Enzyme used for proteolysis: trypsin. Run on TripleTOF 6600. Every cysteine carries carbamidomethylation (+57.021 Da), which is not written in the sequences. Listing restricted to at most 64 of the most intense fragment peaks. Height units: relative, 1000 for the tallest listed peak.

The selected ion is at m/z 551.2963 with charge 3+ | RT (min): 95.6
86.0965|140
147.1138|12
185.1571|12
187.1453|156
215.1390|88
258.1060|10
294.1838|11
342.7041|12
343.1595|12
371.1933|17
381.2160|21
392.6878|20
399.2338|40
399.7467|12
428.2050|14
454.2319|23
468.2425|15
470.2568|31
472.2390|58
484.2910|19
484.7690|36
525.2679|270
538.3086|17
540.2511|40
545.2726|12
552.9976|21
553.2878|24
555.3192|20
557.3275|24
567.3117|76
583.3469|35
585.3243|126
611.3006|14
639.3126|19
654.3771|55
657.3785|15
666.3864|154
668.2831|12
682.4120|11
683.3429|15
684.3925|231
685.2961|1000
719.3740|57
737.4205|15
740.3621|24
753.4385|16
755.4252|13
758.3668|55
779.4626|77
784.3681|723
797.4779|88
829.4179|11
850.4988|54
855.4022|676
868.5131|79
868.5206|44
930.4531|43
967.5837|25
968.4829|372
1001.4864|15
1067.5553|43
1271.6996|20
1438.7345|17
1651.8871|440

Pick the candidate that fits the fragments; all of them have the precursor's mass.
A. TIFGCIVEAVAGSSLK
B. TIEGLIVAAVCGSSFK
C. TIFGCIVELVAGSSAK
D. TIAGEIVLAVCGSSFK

D
Looking at matched b and y ions, we get 3 for A, 15 for B, 3 for C and 20 for D.

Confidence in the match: 99%
Matched peaks: 147.1138 -> y1, 294.1838 -> y2, 381.2160 -> y3, 468.2425 -> y4, 525.2679 -> y5, 685.2961 -> y6, 784.3681 -> y7, 392.6878 -> y7^2, 855.4022 -> y8, 428.2050 -> y8^2, 968.4829 -> y9, 1067.5553 -> y10, 719.3740 -> y14^2, 215.1390 -> b2, 472.2390 -> b5, 585.3243 -> b6, 684.3925 -> b7, 797.4779 -> b8, 868.5131 -> b9, 967.5837 -> b10, 454.2319 -> b5-18, 567.3117 -> b6-18, 666.3864 -> b7-18, 779.4626 -> b8-18, 850.4988 -> b9-18, 187.1453 -> a2, 557.3275 -> a6, 258.1060 -> int(AGE), 371.1933 -> int(IAGE), 86.0965 -> imm. L/I